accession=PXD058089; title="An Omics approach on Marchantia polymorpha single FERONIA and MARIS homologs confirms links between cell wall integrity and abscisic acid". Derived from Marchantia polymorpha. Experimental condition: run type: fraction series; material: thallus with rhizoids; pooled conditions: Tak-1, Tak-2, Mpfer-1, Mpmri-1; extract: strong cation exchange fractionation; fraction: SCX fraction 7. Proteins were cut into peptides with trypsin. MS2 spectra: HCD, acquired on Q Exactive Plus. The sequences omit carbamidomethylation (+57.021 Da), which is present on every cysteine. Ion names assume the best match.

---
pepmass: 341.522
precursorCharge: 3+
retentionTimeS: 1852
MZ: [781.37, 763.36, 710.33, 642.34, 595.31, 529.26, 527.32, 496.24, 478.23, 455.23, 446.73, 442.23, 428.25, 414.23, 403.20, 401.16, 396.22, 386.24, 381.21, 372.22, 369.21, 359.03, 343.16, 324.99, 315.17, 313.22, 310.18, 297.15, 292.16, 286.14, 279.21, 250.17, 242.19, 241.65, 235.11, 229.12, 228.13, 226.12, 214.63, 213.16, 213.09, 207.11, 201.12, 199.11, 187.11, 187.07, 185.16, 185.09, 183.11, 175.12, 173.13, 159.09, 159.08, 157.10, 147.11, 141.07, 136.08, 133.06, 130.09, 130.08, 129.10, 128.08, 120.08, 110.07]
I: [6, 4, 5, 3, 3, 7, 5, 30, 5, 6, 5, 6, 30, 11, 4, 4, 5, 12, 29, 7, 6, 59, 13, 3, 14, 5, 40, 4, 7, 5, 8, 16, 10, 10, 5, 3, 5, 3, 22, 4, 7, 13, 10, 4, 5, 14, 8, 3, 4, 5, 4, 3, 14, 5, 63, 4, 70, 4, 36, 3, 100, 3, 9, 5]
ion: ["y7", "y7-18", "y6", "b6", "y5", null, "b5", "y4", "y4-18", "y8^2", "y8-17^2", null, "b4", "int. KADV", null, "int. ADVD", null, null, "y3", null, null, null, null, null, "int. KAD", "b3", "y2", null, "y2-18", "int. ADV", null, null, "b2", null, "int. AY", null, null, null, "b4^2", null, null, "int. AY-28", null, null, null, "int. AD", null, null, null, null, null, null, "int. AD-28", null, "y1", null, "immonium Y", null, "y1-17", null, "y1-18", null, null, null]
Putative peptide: LKADVDAYK
Conf.: confident
Chemical formula: C46H75N11O15
Monoisotopic mass: 1021.5444 Da
Explained intensity: 68%
Bonds covered: 8 of 8
Protein: TATA element modulatory factor 1 TATA binding domain-containing protein (AXG93_3017s1040, A0A176WHG9)
Taxon: Marchantia polymorpha
Precursor neutral mass: 1021.544 Da